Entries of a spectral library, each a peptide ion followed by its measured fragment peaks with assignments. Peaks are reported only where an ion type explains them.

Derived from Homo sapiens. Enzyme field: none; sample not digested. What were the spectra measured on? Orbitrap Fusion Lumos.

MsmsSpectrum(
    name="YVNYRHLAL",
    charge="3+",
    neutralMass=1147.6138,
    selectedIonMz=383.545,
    mz=[132.102,136.076,185.128,203.139,214.119,235.144,263.139,434.214,533.283,571.273,609.383,696.347,772.446,805.410,816.378,833.405,886.489,918.493,946.494,985.557],
    intensity=[16,100,4,10,3,28,5,6,7,38,6,18,13,42,5,59,34,12,5,22],
    ann=["y1","immonium Y","y2-H2O","y2","internal-VN","a2","b2","internal-NYR","internal-VNYR","internal-NYRH","y5","b5","y6","a6","b6-NH3","b6","y7","a7","b7","y8"]
)
Probability: 99%

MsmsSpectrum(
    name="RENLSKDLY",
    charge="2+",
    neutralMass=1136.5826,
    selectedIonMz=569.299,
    mz=[182.081,295.165,513.277,600.309,728.404,825.422,843.430,928.517,938.502,956.519,1137.587],
    intensity=[2,2,3,5,6,7,32,9,4,28,100],
    ann=["y1","y2","b4","b5","b6","b7-H2O","b7","a8","b8-H2O","b8","parent"]
)
Probability: 99%